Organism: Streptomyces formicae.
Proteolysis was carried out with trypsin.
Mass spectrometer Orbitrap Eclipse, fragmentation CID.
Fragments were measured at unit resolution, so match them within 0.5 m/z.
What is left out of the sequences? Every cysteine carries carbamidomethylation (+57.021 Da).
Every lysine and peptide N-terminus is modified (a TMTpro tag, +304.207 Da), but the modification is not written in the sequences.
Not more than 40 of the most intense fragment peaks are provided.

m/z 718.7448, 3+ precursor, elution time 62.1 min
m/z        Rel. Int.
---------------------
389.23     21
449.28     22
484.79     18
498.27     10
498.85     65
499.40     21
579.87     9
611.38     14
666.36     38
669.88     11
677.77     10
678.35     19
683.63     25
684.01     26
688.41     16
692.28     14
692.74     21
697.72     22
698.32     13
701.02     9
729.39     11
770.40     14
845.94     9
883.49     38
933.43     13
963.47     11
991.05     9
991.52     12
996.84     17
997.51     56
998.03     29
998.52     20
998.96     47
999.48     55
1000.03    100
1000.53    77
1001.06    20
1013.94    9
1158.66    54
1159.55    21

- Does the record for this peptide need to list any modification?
  No modification to report.

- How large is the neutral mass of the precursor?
  2153.213 Da, where the mass equals 3 times (m/z − 1.00728).

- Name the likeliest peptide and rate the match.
  CKVPQGSTLADTLR
How sure: 0.99

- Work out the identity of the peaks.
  {"389.23": "y3+", "449.28": "b2++", "498.85": "b3++", "579.87": "y11++", "611.38": "b5++", "683.63": "b7++", "688.41": "y6+", "845.94": "y13++", "883.49": "b11++", "933.43": "y9+", "991.05": "b13++", "1158.66": "y11+", "1159.55": "y11+ iso1"}

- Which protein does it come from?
  Exoenzymes regulatory protein AepA (KY5_6450c, A0A291QIT0), residues 92 to 105.

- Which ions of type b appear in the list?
  b2, b3, b5, b7, b11 and b13.